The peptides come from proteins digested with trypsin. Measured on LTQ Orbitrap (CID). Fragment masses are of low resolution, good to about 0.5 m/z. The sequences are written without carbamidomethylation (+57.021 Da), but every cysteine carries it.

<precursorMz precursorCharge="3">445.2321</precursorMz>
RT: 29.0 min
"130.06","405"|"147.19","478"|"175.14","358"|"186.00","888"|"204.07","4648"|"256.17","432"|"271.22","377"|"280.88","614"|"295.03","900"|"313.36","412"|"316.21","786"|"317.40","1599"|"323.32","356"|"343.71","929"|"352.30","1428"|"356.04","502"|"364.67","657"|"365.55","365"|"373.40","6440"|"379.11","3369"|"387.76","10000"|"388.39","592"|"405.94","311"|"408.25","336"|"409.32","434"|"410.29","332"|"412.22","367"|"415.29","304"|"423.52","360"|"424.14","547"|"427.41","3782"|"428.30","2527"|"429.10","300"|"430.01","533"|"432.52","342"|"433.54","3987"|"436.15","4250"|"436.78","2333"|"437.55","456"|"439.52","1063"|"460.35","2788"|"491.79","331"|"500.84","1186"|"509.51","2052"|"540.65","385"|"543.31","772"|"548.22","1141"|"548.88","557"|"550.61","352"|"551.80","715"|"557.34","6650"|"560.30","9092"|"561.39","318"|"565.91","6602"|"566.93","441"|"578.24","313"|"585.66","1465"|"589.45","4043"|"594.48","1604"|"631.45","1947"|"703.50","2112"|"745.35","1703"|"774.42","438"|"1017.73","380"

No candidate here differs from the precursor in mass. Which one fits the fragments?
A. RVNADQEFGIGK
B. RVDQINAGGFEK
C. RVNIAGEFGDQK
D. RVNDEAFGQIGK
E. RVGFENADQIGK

RVGFENADQIGK, candidate E. A count of matched b and y ions gives 10 for A, 7 for B, 5 for C, 10 for D and 23 for E.

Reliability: 0.99
Ion assignments:
mz,ion
147.19,y1
204.07,y2
317.40,y3
560.30,y5
280.88,y5++
631.45,y6
316.21,y6++
745.35,y7
373.40,y7++
256.17,b2
313.36,b3
460.35,b4
703.50,b6
352.30,b6++
774.42,b7
387.76,b7++
1017.73,b9
509.51,b9++
565.91,b10++
594.48,b11++
427.41,y4-H2O
585.66,b11-H2O++
589.45,b5 or y11++
439.52,prec-H2O+++
561.39,y5 M+1